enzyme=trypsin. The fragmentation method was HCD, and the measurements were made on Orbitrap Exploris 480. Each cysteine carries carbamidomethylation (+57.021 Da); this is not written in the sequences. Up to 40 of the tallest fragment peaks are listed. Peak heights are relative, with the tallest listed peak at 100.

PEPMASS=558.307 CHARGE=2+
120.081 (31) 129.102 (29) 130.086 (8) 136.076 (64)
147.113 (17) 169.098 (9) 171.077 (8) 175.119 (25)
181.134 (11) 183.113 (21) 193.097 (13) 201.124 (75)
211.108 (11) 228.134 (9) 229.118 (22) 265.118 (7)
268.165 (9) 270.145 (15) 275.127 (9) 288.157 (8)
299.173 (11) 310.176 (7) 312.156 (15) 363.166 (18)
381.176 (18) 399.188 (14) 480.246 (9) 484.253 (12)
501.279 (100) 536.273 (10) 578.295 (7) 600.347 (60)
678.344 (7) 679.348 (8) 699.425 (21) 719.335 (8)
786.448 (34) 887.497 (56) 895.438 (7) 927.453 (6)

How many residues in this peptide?
Length: 11 residues.

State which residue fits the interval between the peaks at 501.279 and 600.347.
The spacing comes out at 99.068. That corresponds to valine (V), residue mass 99.068.

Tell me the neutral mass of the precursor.
The neutral mass is 1114.599 Da, from (m/z − 1.00728) × 2.

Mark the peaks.
175.119 is y1 | 501.279 is y5 | 600.347 is y6 | 786.448 is y8 | 887.497 is y9 | 229.118 is b2 | 484.253 is y5-NH3 | 211.108 is b2-H2O | 312.156 is b3-H2O | 399.188 is b4-H2O | 201.124 is a2 | 270.145 is int. VTS-H2O | 288.157 is int. VTS

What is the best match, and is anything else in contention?
1. EVTSVVPTGAR | almost certain

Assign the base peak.
The ion observed at m/z 501.279 is y5. It represents the last 5 residues (PTGAR), charge 1+.

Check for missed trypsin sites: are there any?
No site was missed.

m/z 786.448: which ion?
The ion y8 accounts for m/z 786.448: the last 8 residues (SVVPTGAR), charge 1+.

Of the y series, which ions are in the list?
y1, y5, y6, y8 and y9.